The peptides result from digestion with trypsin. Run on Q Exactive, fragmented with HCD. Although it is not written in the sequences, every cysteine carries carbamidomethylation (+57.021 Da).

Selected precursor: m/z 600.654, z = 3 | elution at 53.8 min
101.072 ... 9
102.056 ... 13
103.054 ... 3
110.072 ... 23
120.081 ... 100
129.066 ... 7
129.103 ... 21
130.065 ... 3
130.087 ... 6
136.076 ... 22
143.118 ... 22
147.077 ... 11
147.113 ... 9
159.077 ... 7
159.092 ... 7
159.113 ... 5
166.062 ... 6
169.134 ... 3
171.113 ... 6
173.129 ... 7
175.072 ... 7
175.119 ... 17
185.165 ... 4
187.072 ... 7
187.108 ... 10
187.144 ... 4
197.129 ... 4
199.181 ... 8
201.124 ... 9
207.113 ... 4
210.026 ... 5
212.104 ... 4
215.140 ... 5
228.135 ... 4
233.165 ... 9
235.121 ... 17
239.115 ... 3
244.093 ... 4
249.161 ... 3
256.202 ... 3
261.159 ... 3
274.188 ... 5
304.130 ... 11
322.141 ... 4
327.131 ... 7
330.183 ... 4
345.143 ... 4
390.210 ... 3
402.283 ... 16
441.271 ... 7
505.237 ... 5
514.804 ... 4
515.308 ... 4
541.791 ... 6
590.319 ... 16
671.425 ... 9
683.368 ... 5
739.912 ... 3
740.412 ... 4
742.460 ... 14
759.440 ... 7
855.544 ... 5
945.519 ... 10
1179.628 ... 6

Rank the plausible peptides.
SSFLSVPHWIEDVRK
Conf.: confident

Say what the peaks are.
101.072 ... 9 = unknown
102.056 ... 13 = immonium E
103.054 ... 3 = unknown
110.072 ... 23 = immonium H
120.081 ... 100 = immonium F
129.066 ... 7 = unknown
129.103 ... 21 = y1-H2O+
130.065 ... 3 = unknown
130.087 ... 6 = y1-NH3+
136.076 ... 22 = unknown
143.118 ... 22 = unknown
147.077 ... 11 = a2+
147.113 ... 9 = y1+
159.077 ... 7 = unknown
159.092 ... 7 = immonium W
159.113 ... 5 = int(SV-CO)
166.062 ... 6 = unknown
169.134 ... 3 = int(VP-CO)
171.113 ... 6 = unknown
173.129 ... 7 = int(LS-CO)
175.072 ... 7 = b2+
175.119 ... 17 = unknown
185.165 ... 4 = unknown
187.072 ... 7 = unknown
187.108 ... 10 = int(SV)
187.144 ... 4 = unknown
197.129 ... 4 = int(VP)
199.181 ... 8 = unknown
201.124 ... 9 = int(LS)
207.113 ... 4 = unknown
210.026 ... 5 = unknown
212.104 ... 4 = unknown
215.140 ... 5 = unknown
228.135 ... 4 = unknown
233.165 ... 9 = int(FL-CO)
235.121 ... 17 = int(PH)
239.115 ... 3 = unknown
244.093 ... 4 = unknown
249.161 ... 3 = unknown
256.202 ... 3 = unknown
261.159 ... 3 = int(FL)
274.188 ... 5 = unknown
304.130 ... 11 = b3-H2O+
322.141 ... 4 = b3+
327.131 ... 7 = unknown
330.183 ... 4 = unknown
345.143 ... 4 = unknown
390.210 ... 3 = unknown
402.283 ... 16 = y3+
441.271 ... 7 = unknown
505.237 ... 5 = unknown
514.804 ... 4 = unknown
515.308 ... 4 = unknown
541.791 ... 6 = y8++
590.319 ... 16 = y9++
671.425 ... 9 = unknown
683.368 ... 5 = y11++
739.912 ... 3 = y12++
740.412 ... 4 = y12++ isotope
742.460 ... 14 = unknown
759.440 ... 7 = y6+
855.544 ... 5 = unknown
945.519 ... 10 = y7+
1179.628 ... 6 = y9+

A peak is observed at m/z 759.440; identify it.
The ion y6+ gives the peak at m/z 759.440; it corresponds to the last 6 residues (IEDVRK), charge 1+.

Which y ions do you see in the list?
y1, y3, y6, y7, y8, y9, y11 and y12.

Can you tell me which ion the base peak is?
m/z 120.081 corresponds to immonium F, i.e. the immonium ion of phenylalanine.

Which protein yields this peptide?
Ras-related protein Rab-43 (RAB43, Q86YS6, Homo sapiens), residues 104 to 118.